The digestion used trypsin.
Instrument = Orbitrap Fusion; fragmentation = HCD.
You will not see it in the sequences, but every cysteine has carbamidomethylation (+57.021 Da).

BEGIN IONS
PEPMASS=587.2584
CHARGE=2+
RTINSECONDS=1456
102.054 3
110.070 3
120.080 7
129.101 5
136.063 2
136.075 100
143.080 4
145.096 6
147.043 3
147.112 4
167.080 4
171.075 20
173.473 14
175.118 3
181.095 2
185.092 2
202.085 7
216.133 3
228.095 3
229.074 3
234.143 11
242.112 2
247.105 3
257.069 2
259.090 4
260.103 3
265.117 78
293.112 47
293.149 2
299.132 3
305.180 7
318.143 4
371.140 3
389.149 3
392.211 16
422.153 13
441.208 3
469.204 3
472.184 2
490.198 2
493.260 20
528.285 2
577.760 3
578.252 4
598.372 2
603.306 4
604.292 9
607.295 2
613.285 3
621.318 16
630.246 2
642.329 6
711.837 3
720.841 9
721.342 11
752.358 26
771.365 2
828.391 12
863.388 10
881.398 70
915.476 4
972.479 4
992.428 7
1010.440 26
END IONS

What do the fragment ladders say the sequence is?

Converting the precursor at m/z 587.2584 (2+) to neutral mass gives 1172.502 Da.

y fragments, read from the C-terminus, starting with one water and one proton (19.018):
y1 147.112: +128.094 = K
y2 234.143: +87.031 = S
y3 305.180: +71.037 = A
y4 392.211: +87.031 = S
y5 493.260: +101.049 = T
y6 621.318: +128.058 = Q
y7 752.358: +131.040 = M
y8 881.398: +129.040 = E
y9 1010.440: +129.042 = E
The whole peptide (MH+) lies 163.07 above the last y ion, matching Y

Series: b; read from: N-terminus; start: a proton (1.007):
b2 293.112: +292.105 = a gap that could be E + Y
b3 422.153: +129.041 = E

The matched sequence, YEEMQTSASK, has a theoretical mass of 1172.502 Da.

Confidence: 99%
Peak annotations:
102.054: Imm-E
129.101: y1-H2O+
136.075: Imm-Y
147.112: y1+
216.133: y2-H2O+
234.143: y2+
259.090: int. EE
260.103: int. MQ
265.117: a2+
293.112: b2+
305.180: y3+
389.149: int. EMQ
392.211: y4+
422.153: b3+
493.260: y5+
578.252: precursor-H2O++
603.306: y6-H2O+
604.292: y6-NH3+
621.318: y6+
752.358: y7+
863.388: y8-H2O+
881.398: y8+
992.428: y9-H2O+
1010.440: y9+